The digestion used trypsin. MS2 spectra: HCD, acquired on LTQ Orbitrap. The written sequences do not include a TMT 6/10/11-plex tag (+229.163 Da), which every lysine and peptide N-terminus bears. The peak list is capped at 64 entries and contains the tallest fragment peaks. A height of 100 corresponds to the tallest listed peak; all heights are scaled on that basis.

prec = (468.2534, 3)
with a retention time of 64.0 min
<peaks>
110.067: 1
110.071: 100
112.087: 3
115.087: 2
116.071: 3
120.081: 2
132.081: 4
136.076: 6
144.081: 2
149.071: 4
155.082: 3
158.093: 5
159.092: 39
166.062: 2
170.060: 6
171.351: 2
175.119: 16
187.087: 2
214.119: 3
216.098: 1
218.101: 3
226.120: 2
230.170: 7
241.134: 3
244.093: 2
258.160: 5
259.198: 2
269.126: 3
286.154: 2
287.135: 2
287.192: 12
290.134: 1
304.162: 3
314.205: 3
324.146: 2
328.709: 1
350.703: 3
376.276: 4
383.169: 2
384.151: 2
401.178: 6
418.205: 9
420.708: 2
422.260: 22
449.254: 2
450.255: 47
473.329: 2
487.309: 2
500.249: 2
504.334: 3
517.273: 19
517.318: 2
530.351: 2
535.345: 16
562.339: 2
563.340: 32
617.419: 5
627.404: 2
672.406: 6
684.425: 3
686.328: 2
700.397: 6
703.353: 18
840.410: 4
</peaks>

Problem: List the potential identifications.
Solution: GYLHWVNER
Reliability: near certain, 99%

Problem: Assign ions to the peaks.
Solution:
110.071 immonium H
112.087 immonium R-NH3
136.076 immonium Y
158.093 y1-NH3
159.092 immonium W
175.119 y1
214.119 internal VN
216.098 internal NE-CO
230.170 intact tag
244.093 internal NE
259.198 a1
286.154 y2-H2O
287.135 y2-NH3
287.192 b1
304.162 y2
324.146 internal HW
350.703 b4++
401.178 y3-NH3
418.205 y3
420.708 y6++
422.260 a2
450.255 b2
500.249 y4-NH3
517.273 y4
535.345 a3
563.340 b3
672.406 a4
686.328 y5-NH3
700.397 b4
703.353 y5
840.410 y6